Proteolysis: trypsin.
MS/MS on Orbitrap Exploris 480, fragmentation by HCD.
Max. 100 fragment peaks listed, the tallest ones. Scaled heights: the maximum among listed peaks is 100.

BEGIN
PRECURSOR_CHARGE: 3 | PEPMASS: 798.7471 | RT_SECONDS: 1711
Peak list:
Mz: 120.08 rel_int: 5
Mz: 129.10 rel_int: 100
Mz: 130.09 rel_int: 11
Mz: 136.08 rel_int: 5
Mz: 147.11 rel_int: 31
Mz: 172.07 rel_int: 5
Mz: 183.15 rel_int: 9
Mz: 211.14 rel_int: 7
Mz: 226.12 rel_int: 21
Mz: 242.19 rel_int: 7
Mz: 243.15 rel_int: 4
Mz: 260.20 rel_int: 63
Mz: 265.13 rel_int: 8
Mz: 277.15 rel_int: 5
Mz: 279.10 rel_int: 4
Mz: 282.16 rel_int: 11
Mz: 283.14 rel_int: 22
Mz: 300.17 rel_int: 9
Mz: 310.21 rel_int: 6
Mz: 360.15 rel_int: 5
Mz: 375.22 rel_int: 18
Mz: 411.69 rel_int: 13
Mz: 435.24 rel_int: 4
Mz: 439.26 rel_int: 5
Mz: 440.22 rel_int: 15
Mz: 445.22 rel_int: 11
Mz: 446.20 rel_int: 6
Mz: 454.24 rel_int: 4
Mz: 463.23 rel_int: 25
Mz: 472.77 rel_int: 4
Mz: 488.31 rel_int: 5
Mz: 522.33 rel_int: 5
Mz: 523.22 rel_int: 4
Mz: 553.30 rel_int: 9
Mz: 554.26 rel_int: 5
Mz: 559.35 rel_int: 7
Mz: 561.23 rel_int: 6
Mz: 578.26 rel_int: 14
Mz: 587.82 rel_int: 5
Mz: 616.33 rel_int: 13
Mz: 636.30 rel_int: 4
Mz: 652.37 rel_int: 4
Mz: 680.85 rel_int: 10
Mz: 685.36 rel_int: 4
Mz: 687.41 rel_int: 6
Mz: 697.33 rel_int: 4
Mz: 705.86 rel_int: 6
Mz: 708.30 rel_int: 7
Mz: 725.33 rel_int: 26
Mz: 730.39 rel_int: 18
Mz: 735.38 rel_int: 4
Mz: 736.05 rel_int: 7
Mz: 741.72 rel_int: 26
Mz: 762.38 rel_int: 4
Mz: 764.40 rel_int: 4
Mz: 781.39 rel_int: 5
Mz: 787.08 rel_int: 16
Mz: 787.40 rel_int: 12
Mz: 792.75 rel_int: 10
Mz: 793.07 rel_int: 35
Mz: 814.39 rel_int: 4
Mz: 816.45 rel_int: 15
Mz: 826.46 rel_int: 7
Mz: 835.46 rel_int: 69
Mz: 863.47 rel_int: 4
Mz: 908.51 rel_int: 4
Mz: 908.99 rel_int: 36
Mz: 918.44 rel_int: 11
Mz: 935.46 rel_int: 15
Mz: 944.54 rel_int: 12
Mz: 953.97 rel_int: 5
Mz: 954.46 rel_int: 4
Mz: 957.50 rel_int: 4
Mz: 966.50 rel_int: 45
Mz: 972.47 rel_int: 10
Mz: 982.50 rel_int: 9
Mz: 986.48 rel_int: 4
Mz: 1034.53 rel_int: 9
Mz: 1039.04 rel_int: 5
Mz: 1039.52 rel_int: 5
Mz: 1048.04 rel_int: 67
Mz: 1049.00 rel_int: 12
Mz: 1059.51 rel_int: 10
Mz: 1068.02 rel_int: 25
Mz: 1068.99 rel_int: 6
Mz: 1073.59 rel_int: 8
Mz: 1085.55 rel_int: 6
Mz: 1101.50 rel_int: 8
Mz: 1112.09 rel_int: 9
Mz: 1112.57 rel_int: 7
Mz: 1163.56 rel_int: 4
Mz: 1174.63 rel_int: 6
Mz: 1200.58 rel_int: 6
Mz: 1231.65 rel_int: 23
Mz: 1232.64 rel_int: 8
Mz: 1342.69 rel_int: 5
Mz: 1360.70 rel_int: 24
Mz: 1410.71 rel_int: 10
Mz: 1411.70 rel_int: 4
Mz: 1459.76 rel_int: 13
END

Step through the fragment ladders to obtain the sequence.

The precursor sits at m/z 798.7471 with charge 3+, so the neutral mass is 2393.219 Da.

Stepping through the y ions from the C-terminus, beginning from water plus a proton (19.018):
y1 147.11: +128.09 = K
y2 260.20: +113.09 = L/I
y3 375.22: +115.02 = D
y4 488.31: +113.09 = L/I
y5 559.35: +71.04 = A
y6 687.41: +128.06 = Q
y7 816.45: +129.04 = E
y8 944.54: +128.09 = K
y9 1073.59: +129.05 = E
y10 1174.63: +101.04 = T
y11 1231.65: +57.02 = G
y12 1360.70: +129.05 = E
y13 1459.76: +99.06 = V
Subtracting the last y ion from MH+: 934.47 = unidentified residues

b series, N-terminal residue first, counted from a proton (1.007):
b2 172.07: +171.06 = a gap that fits G + N (order open)
b3 300.17: +128.10 = K
b4 463.23: +163.06 = Y
b5 578.26: +115.03 = D
b6 725.33: +147.07 = F
b8 935.46: +210.13 = a gap that fits L/I + P (order open)
b9 1034.53: +99.07 = V
b10 1163.56: +129.03 = E

These steps get as far as [171.06 Da]KYDF[210.13 Da]VEGTEKEQALDLK, leaving the gaps open. I and L are not distinguished.

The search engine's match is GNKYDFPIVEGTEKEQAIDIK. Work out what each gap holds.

Gap 171.06 -> GN (171.064)
Gap 210.13 -> PI (210.137)
Total: 2393.211 Da calculated, 2393.219 Da from the precursor.

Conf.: 0.99
Annotated peaks: 120.08 immonium F, 129.10 y1-H2O+, 130.09 y1-NH3+, 136.08 immonium Y, 147.11 y1+, 172.07 b2+, 183.15 int PI-CO, 211.14 int PI, 242.19 y2-H2O+, 243.15 int NK, 260.20 y2+, 279.10 int YD, 282.16 b3-H2O+, 283.14 b3-NH3+, 300.17 b3+, 310.21 int PIV, 360.15 int DFP, 375.22 y3+, 411.69 b7++, 435.24 a4+, 439.26 int PIVE, 445.22 b4-H2O+, 446.20 b4-NH3+, 463.23 b4+, 472.77 y8++, 488.31 y4+, 523.22 int YDFP, 554.26 int KYDF, 559.35 y5+, 561.23 b5-NH3+, 578.26 b5+, 587.82 y10++, 616.33 y11++, 680.85 y12++, 687.41 y6+, 697.33 a6+, 708.30 b6-NH3+, 725.33 b6+, 730.39 y13++, 741.72 y19+++, 792.75 p-H2O+++, 793.07 p-NH3+++, 816.45 y7+, 826.46 y15-H2O++, 835.46 y15++, 908.99 y16++, 918.44 b16++, 935.46 b8+, 944.54 y8+, 953.97 b17++, 957.50 y17-H2O++, 966.50 y17++, 1034.53 b9+, 1039.04 y18-H2O++, 1039.52 y18-NH3++, 1048.04 y18++, 1059.51 b19-NH3++, 1068.02 b19++, 1073.59 y9+, 1112.09 y19++, 1163.56 b10+, 1174.63 y10+, 1231.65 y11+, 1342.69 y12-H2O+, 1360.70 y12+, 1459.76 y13+